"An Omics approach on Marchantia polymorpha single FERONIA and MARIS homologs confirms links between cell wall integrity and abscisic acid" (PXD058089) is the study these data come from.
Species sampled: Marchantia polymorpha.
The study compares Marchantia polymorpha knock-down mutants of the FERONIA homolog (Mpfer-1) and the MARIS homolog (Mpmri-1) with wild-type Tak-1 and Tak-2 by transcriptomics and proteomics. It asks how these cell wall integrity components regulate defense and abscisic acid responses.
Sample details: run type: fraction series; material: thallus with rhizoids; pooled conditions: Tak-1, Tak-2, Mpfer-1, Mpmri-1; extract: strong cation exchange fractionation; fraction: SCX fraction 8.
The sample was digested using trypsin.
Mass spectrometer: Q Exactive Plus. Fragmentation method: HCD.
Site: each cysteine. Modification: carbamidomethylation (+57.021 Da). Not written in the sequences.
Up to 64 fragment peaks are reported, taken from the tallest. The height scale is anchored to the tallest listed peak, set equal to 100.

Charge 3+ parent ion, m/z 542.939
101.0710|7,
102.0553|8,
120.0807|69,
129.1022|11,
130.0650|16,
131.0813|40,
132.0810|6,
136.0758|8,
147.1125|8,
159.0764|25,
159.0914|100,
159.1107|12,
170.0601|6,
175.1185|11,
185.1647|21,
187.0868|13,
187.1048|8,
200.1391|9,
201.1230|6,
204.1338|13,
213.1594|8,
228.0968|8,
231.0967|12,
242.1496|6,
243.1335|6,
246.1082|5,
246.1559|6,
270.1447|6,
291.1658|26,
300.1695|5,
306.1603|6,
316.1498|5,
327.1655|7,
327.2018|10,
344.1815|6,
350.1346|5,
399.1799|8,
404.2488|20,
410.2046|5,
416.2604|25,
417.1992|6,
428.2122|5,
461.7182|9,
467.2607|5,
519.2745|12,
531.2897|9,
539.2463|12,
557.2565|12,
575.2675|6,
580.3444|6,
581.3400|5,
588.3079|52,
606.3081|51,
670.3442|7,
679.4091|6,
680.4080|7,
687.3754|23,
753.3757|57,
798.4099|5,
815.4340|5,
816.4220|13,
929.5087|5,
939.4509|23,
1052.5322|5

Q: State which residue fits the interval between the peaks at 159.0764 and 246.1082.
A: Observed difference: 87.0318. Matching residue: serine (S). Residue mass: 87.0320.

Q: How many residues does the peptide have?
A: It has 15 residues.

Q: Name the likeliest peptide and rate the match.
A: SASVTEIWFSDLSGK (very high)

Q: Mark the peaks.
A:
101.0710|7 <none>,
102.0553|8 <immonium E>,
120.0807|69 <immonium F>,
129.1022|11 <y1-H2O>,
130.0650|16 <none>,
131.0813|40 <a2>,
132.0810|6 <none>,
136.0758|8 <none>,
147.1125|8 <y1>,
159.0764|25 <b2>,
159.0914|100 <immonium W>,
159.1107|12 <none>,
170.0601|6 <none>,
175.1185|11 <none>,
185.1647|21 <none>,
187.0868|13 <none>,
187.1048|8 <y2-NH3>,
200.1391|9 <none>,
201.1230|6 <int(VT)>,
204.1338|13 <y2>,
213.1594|8 <none>,
228.0968|8 <b3-H2O>,
231.0967|12 <int(TE)>,
242.1496|6 <none>,
243.1335|6 <int(EI)>,
246.1082|5 <b3>,
246.1559|6 <none>,
270.1447|6 <none>,
291.1658|26 <y3>,
300.1695|5 <int(IW)>,
306.1603|6 <none>,
316.1498|5 <int(SDL)>,
327.1655|7 <b4-H2O>,
327.2018|10 <none>,
344.1815|6 <int(TEI)>,
350.1346|5 <int(FSD)>,
399.1799|8 <none>,
404.2488|20 <y4>,
410.2046|5 <none>,
416.2604|25 <none>,
417.1992|6 <int(SVTE)>,
428.2122|5 <b5-H2O>,
461.7182|9 <y8-NH3 2+>,
467.2607|5 <none>,
519.2745|12 <y5>,
531.2897|9 <none>,
539.2463|12 <none>,
557.2565|12 <b6-H2O>,
575.2675|6 <b6>,
580.3444|6 <none>,
581.3400|5 <none>,
588.3079|52 <none>,
606.3081|51 <y6>,
670.3442|7 <b7-H2O>,
679.4091|6 <none>,
680.4080|7 <none>,
687.3754|23 <none>,
753.3757|57 <y7>,
798.4099|5 <none>,
815.4340|5 <none>,
816.4220|13 <none>,
929.5087|5 <none>,
939.4509|23 <y8>,
1052.5322|5 <y9>
Probably co-isolated: IVNIGTVLQVGDGIAR, charge 3, m/z 542.32; its peaks: 175.1185 y1, 213.1594 b2, 246.1559 y2, 327.2018 b3, 416.2604 y4, 531.2897 y5, 588.3079 y6, 687.3754 y7, 815.4340 y8